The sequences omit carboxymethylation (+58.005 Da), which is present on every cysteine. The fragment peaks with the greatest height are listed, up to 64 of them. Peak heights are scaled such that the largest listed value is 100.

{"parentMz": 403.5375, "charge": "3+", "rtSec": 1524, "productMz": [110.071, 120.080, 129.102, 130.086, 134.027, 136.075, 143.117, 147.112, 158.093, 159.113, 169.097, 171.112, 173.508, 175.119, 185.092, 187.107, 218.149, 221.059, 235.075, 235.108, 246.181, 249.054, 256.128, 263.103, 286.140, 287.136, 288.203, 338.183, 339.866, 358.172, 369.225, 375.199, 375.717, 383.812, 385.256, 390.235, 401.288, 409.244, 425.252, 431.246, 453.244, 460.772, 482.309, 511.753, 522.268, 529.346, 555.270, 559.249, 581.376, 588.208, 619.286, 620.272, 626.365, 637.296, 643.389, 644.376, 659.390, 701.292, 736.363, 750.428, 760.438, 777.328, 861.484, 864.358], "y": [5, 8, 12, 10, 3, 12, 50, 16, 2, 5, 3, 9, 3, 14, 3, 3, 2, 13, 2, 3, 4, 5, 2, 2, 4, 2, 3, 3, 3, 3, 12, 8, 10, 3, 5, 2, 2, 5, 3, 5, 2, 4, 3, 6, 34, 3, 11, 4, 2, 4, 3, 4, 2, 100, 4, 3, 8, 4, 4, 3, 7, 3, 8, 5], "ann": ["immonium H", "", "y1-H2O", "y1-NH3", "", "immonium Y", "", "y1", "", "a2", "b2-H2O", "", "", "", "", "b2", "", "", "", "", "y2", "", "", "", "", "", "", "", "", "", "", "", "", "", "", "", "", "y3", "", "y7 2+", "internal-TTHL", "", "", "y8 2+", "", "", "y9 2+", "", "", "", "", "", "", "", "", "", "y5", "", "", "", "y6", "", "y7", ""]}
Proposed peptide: VSCTTHLYVK (0.99)
Calculated monoisotopic mass: 1207.5907 Da; Matched intensity: 24%; Measured neutral mass: 1207.591 Da; Order taken from the database: H6-L7
Another precursor seems to contribute: AVDFAER (2+, m/z 404.20): b2 171.112, y1 175.119, b3 286.140, y3 375.199, y4 522.268, y5 637.296, y6 736.363

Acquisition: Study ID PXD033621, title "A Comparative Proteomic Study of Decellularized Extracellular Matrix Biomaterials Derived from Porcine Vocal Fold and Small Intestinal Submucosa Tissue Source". The specimen is from Sus scrofa. The sample: material: vocal fold; treatment: decellularized. Protease: trypsin. The data come from Orbitrap Fusion.